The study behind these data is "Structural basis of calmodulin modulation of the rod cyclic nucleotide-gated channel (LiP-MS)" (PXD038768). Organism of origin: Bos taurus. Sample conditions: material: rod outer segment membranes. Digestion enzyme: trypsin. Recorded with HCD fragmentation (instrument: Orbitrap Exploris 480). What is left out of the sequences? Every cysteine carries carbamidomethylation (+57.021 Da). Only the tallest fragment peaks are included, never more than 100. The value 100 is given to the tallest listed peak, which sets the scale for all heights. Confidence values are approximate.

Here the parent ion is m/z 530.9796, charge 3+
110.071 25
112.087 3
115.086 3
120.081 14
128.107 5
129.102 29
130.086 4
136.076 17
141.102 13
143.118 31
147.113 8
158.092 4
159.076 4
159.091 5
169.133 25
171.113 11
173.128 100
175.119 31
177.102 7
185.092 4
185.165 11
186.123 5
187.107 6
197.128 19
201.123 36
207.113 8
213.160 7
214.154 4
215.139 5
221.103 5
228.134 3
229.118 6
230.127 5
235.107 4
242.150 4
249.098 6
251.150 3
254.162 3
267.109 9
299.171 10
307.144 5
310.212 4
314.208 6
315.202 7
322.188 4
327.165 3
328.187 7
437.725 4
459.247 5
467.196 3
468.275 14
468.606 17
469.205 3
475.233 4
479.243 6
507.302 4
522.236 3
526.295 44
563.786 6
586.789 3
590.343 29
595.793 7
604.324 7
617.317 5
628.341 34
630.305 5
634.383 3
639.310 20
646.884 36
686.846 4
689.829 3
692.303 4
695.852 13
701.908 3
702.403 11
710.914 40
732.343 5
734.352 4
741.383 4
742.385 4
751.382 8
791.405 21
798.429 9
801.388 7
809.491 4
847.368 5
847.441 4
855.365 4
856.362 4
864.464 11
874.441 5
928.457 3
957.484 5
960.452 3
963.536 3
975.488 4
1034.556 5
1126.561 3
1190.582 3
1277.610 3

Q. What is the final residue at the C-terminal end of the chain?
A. R = arginine.

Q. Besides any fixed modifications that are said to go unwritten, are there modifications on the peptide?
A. None to report.

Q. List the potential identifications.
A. AVQLKPRPPQGLMR
Est. probability: 0.99

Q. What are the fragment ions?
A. y1+ at 175.12, y5+ at 604.32, y7+ at 798.43, y9++ at 526.30, y10++ at 590.34, y11++ at 646.88, y12++ at 710.91, y13+++ at 507.30, b2+ at 171.11, b3+ at 299.17, y1-NH3+ at 158.09, y9-NH3+ at 1034.56, y12-NH3++ at 702.40, b12-H2O++ at 634.38, a2+ at 143.12, R-NH3 immonium at 112.09